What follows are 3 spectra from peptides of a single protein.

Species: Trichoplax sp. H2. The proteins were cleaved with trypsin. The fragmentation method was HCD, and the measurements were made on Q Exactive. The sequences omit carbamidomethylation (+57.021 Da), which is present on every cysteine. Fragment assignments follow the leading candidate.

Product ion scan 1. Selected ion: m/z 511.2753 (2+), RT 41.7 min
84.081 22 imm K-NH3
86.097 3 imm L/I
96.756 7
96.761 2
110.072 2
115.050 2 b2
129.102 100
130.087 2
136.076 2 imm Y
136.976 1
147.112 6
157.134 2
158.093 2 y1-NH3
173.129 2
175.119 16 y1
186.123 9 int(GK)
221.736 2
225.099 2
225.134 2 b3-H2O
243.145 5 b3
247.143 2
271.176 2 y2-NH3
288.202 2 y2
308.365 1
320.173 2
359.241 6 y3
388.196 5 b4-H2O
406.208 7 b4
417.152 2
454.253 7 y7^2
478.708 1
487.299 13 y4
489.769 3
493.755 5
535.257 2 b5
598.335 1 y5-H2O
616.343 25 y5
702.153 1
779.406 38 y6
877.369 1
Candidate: GGKYEQAIR (almost certain, 99%)

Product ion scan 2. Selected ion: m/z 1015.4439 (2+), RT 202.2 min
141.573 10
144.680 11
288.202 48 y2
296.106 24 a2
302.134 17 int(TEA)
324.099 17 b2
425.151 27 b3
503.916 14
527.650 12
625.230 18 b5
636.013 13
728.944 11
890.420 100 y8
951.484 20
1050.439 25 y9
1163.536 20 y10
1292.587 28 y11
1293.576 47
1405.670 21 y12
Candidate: CYTEAIELCPSSESDIR (almost certain, 99%)

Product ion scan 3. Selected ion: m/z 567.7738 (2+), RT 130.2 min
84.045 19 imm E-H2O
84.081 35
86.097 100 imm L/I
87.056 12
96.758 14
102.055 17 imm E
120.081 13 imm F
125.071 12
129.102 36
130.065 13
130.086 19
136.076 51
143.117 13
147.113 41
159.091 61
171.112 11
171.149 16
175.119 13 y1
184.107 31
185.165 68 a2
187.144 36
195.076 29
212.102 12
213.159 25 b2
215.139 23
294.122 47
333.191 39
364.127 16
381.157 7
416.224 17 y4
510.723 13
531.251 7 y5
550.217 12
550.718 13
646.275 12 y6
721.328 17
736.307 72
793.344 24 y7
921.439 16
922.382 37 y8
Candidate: VLEFDDGSPR (almost certain, 99%)

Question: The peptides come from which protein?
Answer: Uncharacterized protein (TRIADDRAFT_24576, B3RTK8, Trichoplax adhaerens).

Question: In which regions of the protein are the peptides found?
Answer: GGKYEQAIR (94-102), CYTEAIELCPSSESDIR (103-119), VLEFDDGSPR (313-322).

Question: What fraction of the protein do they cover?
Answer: The peptides include 36 of the 567 residues of the protein (6%).